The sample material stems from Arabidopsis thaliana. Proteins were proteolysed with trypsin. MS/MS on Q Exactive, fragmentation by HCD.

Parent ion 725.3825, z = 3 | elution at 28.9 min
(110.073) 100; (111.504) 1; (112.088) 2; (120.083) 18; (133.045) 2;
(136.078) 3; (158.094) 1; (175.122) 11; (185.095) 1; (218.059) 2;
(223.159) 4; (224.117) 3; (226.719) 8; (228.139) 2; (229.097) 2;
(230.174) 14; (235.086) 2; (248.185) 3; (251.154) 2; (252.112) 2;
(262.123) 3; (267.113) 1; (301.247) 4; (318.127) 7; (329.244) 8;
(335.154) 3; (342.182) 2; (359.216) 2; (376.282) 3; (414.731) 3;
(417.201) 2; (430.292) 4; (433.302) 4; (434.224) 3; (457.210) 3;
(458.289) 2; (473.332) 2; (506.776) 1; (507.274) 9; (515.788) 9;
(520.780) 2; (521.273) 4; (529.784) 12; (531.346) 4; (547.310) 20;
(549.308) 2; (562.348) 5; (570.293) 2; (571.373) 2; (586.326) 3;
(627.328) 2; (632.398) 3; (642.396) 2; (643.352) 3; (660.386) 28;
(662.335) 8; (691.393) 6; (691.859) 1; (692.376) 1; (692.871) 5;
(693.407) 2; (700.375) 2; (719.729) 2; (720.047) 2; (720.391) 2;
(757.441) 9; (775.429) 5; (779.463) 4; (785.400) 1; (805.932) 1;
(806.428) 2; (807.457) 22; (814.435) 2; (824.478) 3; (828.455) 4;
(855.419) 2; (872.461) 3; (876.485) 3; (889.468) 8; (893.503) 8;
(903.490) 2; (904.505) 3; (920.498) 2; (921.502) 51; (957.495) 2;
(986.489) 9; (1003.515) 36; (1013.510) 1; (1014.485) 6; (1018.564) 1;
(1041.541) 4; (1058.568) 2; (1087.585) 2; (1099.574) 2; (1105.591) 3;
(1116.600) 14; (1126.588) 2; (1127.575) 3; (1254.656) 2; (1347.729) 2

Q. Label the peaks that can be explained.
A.
| m/z | ion |
|---|---|
| 175.122 | y1 +R |
| 335.154 | y2 +C(+57.02) |
| 434.224 | y3 +V |
| 547.310 | y4 +L |
| 662.335 | y5 +D |
| 775.429 | y6 +L |
| 889.468 | y7 +N |
| 1003.515 | y8 +N |
| 1116.600 | y9 +I |
| 627.328 | y10^2+ +H |
| 329.244 | b1 +(+229.16)-V |
| 430.292 | b2 +T |
| 531.346 | b3 +T |
| 660.386 | b4 +E |
| 807.457 | b5 +F |
| 921.502 | b6 +N |
| 1058.568 | b7 +H |
| 529.784 | b7^2+ |
| 586.326 | b8^2+ +I |
| 643.352 | b9^2+ +N |
| 700.375 | b10^2+ +N |
| 814.435 | b12^2+ +LD |
| 920.498 | b14^2+ +LV |
| 158.094 | y1-17 |
| 318.127 | y2-17 |
| 417.201 | y3-17 |
| 986.489 | y8-17 |
| 1099.574 | y9-17 |
| 903.490 | b6-18 |
| 1041.541 | b7-17 |
| 520.780 | b7-18^2+ |
| 521.273 | b7-17^2+ |
| 691.859 | b10-17^2+ |
| 301.247 | a1 |
| 632.398 | a4 |
| 779.463 | a5 |
| 893.503 | a6 |
| 1087.585 | parent^2+ |
| 223.159 | HI-28 internal |
| 224.117 | NH-28 internal |
| 228.139 | IN internal |
| 229.097 | NN internal |
| 251.154 | HI internal |
| 252.112 | NH internal |
| 262.123 | FN internal |
| 342.182 | INN internal |
| 457.210 | NNLD internal |
| 110.073 | imm H |
| 112.088 | imm R-17 |
| 120.083 | imm F |
| 133.045 | imm C(cam) |
| 230.174 | tag ion |

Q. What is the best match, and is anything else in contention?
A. (+229.16)-VTTEFNHINNLDLVC(+57.02)R
Match confidence: almost certain, 99%
Next best: none

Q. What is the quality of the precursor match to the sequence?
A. Theoretical m/z = 725.3790, thus error = +4.8 ppm.

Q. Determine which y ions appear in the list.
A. y1, y2, y3, y4, y5, y6, y7, y8, y9 and y10.

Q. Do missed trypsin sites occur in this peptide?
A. No.

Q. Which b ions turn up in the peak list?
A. b1, b2, b3, b4, b5, b6, b7, b8, b9, b10, b12 and b14.